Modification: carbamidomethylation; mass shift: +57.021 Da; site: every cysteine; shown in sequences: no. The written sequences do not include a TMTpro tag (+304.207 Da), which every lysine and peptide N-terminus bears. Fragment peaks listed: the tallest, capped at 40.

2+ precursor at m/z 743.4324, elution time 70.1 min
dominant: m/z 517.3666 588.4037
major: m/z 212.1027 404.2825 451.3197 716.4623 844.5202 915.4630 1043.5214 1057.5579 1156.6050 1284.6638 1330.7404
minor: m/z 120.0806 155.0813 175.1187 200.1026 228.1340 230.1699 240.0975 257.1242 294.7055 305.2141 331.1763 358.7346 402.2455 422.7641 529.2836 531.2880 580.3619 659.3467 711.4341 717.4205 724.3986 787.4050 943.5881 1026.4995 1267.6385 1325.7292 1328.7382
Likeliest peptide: LQELCSK (55%); alternatively other (45%)
Neutral mass: 1484.850 Da
Fragment ions: y(1) = 451.3197 | cleaved tag = 305.2141

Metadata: The sample is from Homo sapiens. The proteins had been digested by trypsin. The measurements used Orbitrap Fusion Lumos as the mass spectrometer and HCD for fragmentation.